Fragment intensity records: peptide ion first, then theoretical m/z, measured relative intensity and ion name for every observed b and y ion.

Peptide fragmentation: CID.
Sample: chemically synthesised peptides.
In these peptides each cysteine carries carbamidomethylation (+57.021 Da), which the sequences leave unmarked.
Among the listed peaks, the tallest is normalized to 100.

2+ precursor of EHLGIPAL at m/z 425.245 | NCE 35
132.102 10 y1
203.139 4 y2
300.192 100 y3
324.179 6 b6 2+
359.698 17 b7 2+
380.193 10 b3
550.298 95 b5
647.351 4 b6
718.388 41 b7

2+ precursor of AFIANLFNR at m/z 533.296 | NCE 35
175.119 4 y1
219.113 5 b2
289.162 24 y2
332.197 24 b3
403.234 20 b4
424.243 5 y7 2+
436.230 100 y3
497.777 29 y8 2+
517.277 29 b5
549.314 33 y4
630.361 24 b6
663.357 76 y5
734.394 58 y6
777.429 9 b7
891.472 5 b8

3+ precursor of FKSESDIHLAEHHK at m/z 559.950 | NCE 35
276.171 12 b2
284.172 2 y2
421.231 2 y3
436.230 4 y7 2+
472.727 7 b8 2+
492.772 29 y8 2+
529.269 7 b9 2+
550.273 10 y4
564.788 4 b10 2+
593.802 4 y10 2+
621.310 6 y5
629.309 5 b11 2+
658.323 7 y11 2+
694.304 21 b6
697.839 8 b12 2+
701.839 100 y12 2+
734.394 6 y6
765.887 1 y13 2+
766.368 14 b13 2+
807.388 2 b7
944.447 1 b8

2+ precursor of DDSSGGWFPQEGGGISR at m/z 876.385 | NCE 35
262.151 1 y2
432.257 2 y4
489.278 2 y5
546.299 10 y6
674.326 2 y13 2+
675.342 5 y7
705.247 16 b7
717.842 3 y14 2+
761.358 6 y15 2+
803.401 2 y8
852.316 43 b8
900.453 100 y9
1047.522 49 y10
1077.427 3 b10
1206.470 6 b11
1233.601 4 y11
1263.491 1 b12
1290.623 3 y12
1320.513 1 b13
1347.644 2 y13
1490.618 4 b15
1577.650 2 b16

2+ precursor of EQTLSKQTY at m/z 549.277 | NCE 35
182.081 36 y1
258.108 10 b2
283.129 33 y2
313.661 2 y5 2+
359.156 5 b3
408.217 14 b7 2+
411.187 10 y3
420.727 5 y7 2+
458.740 38 b8 2+
472.240 6 b4
484.756 1 y8 2+
539.282 43 y4
559.272 4 b5
626.314 100 y5
687.367 4 b6
739.398 22 y6
815.426 16 b7
840.446 36 y7
916.473 22 b8

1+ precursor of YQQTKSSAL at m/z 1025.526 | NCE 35
292.129 5 b2
420.188 11 b3
505.298 15 y5
521.235 19 b4
606.346 19 y6
649.330 16 b5
734.404 12 y7
736.362 42 b6
823.394 27 b7
862.463 1 y8
894.432 100 b8

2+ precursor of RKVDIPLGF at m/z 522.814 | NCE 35
166.086 5 y1
223.108 9 y2
285.203 1 b2
336.192 4 y3
355.221 58 b6 2+
384.272 40 b3
411.763 62 b7 2+
433.245 81 y4
440.274 49 b8 2+
499.299 51 b4
546.329 28 y5
612.383 100 b5
709.436 11 b6
822.520 20 b7
879.541 6 b8

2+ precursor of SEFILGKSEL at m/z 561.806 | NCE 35
217.082 21 b2
261.145 5 y2
348.177 7 y3
364.150 30 b3
431.737 12 b8 2+
453.768 11 y8 2+
476.271 11 y4
477.234 41 b4
496.258 38 b9 2+
518.290 1 y9 2+
533.293 100 y5
590.318 49 b5
646.377 63 y6
647.340 24 b6
759.461 22 y7
775.435 14 b7
862.467 9 b8
906.529 28 y8
991.509 38 b9